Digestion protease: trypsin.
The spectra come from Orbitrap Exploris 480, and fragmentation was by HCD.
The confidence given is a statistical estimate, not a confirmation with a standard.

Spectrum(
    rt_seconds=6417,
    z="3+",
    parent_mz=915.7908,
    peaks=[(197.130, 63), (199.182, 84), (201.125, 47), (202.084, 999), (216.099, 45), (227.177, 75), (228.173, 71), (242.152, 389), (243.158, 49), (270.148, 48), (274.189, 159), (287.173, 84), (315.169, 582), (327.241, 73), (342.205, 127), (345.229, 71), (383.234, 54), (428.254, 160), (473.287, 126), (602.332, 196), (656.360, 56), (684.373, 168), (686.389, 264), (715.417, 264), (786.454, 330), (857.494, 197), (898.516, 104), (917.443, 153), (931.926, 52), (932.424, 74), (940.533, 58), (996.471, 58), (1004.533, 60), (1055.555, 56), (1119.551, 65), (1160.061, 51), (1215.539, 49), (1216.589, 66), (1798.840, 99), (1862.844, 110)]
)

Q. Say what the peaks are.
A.
y2	274.189
y3	345.229
y4	473.287
y5	602.332
y6	715.417
y7	786.454
y8	857.494
y9	1004.533
y10	1119.551
y16	1862.844
y16^2	931.926
b2	202.084
b3	315.169
b4	428.254
b6	656.360
y9-CH4SO	940.533
y10-CH4SO	1055.555
y16-CH4SO	1798.840
a3	287.173
int(II-CO)	199.182
int(II)	227.177
int(VK)	228.173
int(ILD)	342.205
y16^2 isotope	932.424

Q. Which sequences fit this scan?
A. SNIILDVKPWDDETDM(ox)AALEQAVR (secure)

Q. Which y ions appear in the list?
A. y2, y3, y4, y5, y6, y7, y8, y9, y10 and y16.

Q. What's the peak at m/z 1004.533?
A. It is y9 at m/z 1004.533: the last 9 residues (MAALEQAVR), charge 1+.

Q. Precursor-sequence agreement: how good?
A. The deviation from the calculated m/z of 915.7848 is +6.5 ppm.